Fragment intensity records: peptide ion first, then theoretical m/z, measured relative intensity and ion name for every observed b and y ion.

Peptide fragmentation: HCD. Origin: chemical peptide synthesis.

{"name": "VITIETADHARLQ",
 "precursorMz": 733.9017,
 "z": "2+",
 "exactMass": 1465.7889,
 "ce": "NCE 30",
 "mz_values": [147.076, 213.160, 314.207, 577.302, 624.358, 627.826, 739.385, 810.422, 911.469, 1040.512, 1153.596, 1254.644],
 "intensity_values": [999, 428, 571, 285, 428, 856, 285, 285, 571, 714, 285, 428],
 "ion": ["y1+", "b2+", "b3+", "y10++", "y5+", "y11++", "y6+", "y7+", "y8+", "y9+", "y10+", "y11+"]}

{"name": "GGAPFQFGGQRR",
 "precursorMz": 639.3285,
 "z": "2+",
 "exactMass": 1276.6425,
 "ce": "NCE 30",
 "mz_values": [175.119, 186.087, 283.140, 360.699, 424.728, 430.208, 498.262, 546.789, 558.267, 573.322, 582.307, 610.818, 705.336, 720.390, 848.449, 1103.538],
 "intensity_values": [420, 90, 80, 30, 40, 130, 20, 999, 30, 110, 150, 30, 30, 100, 30, 240],
 "ion": ["y1+", "b3+", "b4+", "y6++", "y7++", "b5+", "y8++", "y9++", "b6+", "y5+", "y10++", "y11++", "b7+", "y6+", "y7+", "b11+"]}

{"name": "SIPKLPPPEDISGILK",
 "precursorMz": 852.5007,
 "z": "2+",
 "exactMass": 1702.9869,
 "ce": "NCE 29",
 "mz_values": [147.113, 201.123, 260.197, 426.271, 534.800, 539.355, 583.327, 630.419, 639.869, 752.443, 971.541, 1068.594, 1165.646, 1278.730],
 "intensity_values": [40, 20, 30, 20, 50, 270, 180, 30, 20, 230, 40, 130, 999, 100],
 "ion": ["y1+", "b2+", "y2+", "b4+", "y10++", "b5+", "y11++", "y6+", "y12++", "y14++", "y9+", "y10+", "y11+", "y12+"]}

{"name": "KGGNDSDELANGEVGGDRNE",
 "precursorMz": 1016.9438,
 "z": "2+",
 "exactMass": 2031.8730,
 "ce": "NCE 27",
 "mz_values": [186.124, 262.103, 357.188, 418.204, 472.215, 533.231, 559.247, 590.253, 647.274, 674.274, 746.343, 803.317, 875.385, 886.396, 916.401, 924.386, 932.407, 943.417, 952.896, 987.438, 1046.450, 1101.481, 1117.487, 1158.502, 1230.571, 1287.545, 1359.614, 1474.641, 1561.672],
 "intensity_values": [61, 24, 110, 840, 999, 85, 134, 207, 950, 865, 695, 353, 146, 256, 475, 134, 646, 426, 548, 426, 767, 231, 816, 49, 341, 171, 329, 37, 61],
 "ion": ["b2+", "y2+", "b4+", "y3+", "b5+", "y4+", "b6+", "y5+", "y6+", "b7+", "y7+", "b8+", "y8+", "b18++", "b9+", "y18++", "y9+", "b19++", "y19++", "b10+", "y10+", "b11+", "y11+", "b12+", "y12+", "b13+", "y13+", "y14+", "y15+"]}